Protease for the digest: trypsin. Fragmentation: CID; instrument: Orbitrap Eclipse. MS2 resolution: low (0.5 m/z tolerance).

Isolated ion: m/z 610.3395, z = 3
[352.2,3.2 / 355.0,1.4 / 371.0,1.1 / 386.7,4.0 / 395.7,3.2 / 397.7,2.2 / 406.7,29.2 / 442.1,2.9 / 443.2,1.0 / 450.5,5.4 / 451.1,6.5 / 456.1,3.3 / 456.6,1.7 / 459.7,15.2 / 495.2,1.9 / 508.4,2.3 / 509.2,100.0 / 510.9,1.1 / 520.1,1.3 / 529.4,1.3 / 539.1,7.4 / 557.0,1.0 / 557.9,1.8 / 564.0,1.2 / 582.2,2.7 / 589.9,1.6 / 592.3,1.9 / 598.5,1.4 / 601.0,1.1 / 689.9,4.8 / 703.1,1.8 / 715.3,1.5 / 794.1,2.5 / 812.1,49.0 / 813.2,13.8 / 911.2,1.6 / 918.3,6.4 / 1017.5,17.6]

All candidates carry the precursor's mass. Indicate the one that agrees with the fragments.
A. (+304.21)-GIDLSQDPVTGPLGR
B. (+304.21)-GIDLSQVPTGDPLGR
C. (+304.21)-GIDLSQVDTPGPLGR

B
The b and y ion matches total 8 for A, 13 for B and 11 for C.

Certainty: 99%
Matched peaks:
397.7  y8-H2O^2
406.7  y8^2
442.1  y4
443.2  y4+i
456.1  y9^2
459.7  b6^2
509.2  b7^2
539.1  y5-H2O
812.1  y8
813.2  y8+i
918.3  b6
1017.5  b7